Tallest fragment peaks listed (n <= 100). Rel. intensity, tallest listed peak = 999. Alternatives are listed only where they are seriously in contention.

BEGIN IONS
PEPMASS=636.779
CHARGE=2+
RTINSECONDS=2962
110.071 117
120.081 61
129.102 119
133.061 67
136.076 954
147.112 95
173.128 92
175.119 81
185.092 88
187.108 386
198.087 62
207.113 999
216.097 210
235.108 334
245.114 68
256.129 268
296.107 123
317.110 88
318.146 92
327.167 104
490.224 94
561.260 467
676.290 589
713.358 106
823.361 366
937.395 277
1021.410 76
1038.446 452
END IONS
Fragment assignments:
* 120.08 = F immonium
* 136.08 = Y immonium
* 198.09 = internal TN-H2O
* 207.11 = a2+
* 216.10 = internal TN
* 235.11 = b2+
* 318.15 = b3-H2O+
* 490.22 = y4+
* 561.26 = y5+
* 676.29 = y6+
* 823.36 = y7+
* 937.40 = y8+
* 1021.41 = y9-NH3+
* 1038.45 = y9+
Top candidate: AYTNFDAERDA (firm, 99%)
Modified residues: none
Bond coverage: 6 of 10
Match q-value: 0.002

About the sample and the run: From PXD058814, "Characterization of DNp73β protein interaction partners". Taxonomy: Homo sapiens. The sample: strain: Saos-2; material: cells; genotype: adenoviral overexpression of DNp73beta; extract: co-immunoprecipitate. Cleavage enzyme: trypsin. Fragmentation was carried out by HCD, with Q Exactive HF as the instrument.